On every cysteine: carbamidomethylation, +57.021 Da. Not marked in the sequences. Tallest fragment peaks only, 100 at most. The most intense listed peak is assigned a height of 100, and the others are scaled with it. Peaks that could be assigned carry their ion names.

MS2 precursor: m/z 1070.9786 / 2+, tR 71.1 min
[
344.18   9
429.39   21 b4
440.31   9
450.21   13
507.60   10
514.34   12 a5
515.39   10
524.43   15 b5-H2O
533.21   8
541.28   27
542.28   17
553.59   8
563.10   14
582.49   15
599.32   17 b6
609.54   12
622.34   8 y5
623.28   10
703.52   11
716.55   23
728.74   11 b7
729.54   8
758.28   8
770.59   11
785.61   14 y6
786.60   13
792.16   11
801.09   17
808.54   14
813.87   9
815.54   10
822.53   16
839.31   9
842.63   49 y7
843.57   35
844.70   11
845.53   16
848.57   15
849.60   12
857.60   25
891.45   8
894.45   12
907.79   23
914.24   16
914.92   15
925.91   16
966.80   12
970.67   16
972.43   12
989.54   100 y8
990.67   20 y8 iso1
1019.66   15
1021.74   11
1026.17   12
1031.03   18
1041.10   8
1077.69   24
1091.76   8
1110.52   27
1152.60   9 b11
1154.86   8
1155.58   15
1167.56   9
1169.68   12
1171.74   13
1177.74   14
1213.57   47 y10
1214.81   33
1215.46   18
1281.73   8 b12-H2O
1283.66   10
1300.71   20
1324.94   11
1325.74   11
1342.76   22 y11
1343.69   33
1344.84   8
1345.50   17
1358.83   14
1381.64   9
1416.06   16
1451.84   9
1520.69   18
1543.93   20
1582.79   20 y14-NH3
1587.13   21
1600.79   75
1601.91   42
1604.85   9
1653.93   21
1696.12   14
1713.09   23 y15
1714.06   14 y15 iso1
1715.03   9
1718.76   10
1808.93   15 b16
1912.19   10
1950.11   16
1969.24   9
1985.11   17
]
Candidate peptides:
* (fo)-SSLLLGEAEHSFGYCETGR (prob. 0.50)
* S(fo)SLLLGEAEHSFGYCETGR (prob. 0.20)
* SS(fo)LLLGEAEHSFGYCETGR (prob. 0.20)
These differ only in where the modification sits.
Measured neutral mass: 2139.943 Da

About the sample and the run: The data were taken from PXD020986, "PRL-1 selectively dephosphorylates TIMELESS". Organism(s): Drosophila melanogaster. S2 cells transfected with kinases, tagged TIM/PER and PRL-1 or PRL-1 dsRNA; copper induction, MG132 and cycloheximide; immunoprecipitation, SDS-PAGE band excision, in-gel digestion; LTQ Orbitrap Elite phosphosite identification (Proteome Discoverer msf results). Recorded for this sample: strain: S2; material: cells, immunoprecipitated gel band. Protease: trypsin. For these measurements the instrument was LTQ Orbitrap Elite and fragmentation was done by CID. Fragment m/z values are accurate only to about 0.5.